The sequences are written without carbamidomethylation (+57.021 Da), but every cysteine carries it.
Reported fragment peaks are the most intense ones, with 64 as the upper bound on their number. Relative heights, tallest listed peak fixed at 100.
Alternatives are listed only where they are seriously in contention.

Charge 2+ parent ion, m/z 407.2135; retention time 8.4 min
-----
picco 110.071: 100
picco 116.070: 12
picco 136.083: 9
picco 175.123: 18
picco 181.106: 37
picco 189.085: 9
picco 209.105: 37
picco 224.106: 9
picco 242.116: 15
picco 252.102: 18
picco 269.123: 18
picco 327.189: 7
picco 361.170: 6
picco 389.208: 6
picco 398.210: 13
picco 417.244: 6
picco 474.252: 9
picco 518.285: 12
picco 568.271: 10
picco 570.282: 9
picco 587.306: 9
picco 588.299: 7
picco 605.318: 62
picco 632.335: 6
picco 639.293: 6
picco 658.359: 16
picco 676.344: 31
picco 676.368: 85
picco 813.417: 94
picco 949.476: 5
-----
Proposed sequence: HASTLER
Estimated probability: 0.99
Alternative assignments: nothing close
Ion assignments:
| m/z | ion |
|---|---|
| 417.244 | y3 |
| 518.285 | y4 |
| 605.318 | y5 |
| 676.368 | y6 |
| 209.105 | b2 |
| 587.306 | y5-18 |
| 588.299 | y5-17 |
| 658.359 | y6-18 |
| 181.106 | a2 |
| 398.210 | parent-18^2+ |
| 813.417 | parent |
| 189.085 | int(ST) |
| 110.071 | imm H |

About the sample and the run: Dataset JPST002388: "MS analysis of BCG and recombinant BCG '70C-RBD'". Conditions of this sample: organism: Mycobacterium bovis BCG; medium: Sauton medium; extract: SDS-PAGE gel band, in-gel trypsin digest. Protease used: trypsin. The instrument in this experiment was TripleTOF 5600.